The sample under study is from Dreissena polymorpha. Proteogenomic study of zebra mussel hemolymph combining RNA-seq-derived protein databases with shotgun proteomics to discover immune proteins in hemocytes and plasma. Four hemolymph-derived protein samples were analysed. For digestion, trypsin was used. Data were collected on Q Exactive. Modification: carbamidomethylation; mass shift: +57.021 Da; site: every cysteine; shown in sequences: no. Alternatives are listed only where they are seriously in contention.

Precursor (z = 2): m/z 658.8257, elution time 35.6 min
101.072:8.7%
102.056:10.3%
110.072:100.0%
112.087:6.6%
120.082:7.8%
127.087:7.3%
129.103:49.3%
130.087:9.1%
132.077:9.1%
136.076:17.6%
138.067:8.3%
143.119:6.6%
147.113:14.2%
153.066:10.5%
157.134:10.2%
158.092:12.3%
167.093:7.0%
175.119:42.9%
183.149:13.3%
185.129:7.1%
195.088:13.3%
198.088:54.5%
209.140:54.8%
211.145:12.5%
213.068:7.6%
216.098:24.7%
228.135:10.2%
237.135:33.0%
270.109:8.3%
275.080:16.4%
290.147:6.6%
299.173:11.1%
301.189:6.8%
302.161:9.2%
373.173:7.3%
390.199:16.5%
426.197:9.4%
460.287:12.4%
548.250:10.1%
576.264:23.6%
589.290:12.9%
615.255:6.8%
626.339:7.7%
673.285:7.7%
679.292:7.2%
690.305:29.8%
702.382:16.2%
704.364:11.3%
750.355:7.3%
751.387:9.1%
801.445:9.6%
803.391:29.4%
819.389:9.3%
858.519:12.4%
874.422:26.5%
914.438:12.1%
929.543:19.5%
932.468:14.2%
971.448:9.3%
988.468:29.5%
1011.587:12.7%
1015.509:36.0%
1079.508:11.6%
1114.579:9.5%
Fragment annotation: y1 +K 147.113, y3 +NE 390.199, y5 +GE 576.264, y6 +N 690.305, y7 +L 803.391, y8 +A 874.422, y9 +N 988.468, b3 +GSA 216.098, y1-H2O 129.103, y1-NH3 130.087, y3-NH3 373.173, y6-NH3 673.285, y9-NH3 971.448, b3-H2O 198.088, b5-NH3 426.197, int. ALN 299.173, Imm-E 102.056
Best candidate: GSALNALNGENEK
Confidence: almost certain, 99%
Mods: none; Monoisotopic mass: 1315.6368 Da; Precursor error: +0.0 ppm; Intensity explained: 34%; Observed mass: 1315.637 Da
Likely also present: HVM[Oxidation]IDEDLTAR (2+, m/z 658.32): y1 175.119, b2 237.135, y4 460.287, y7 819.389, y8 932.468, y9 1079.508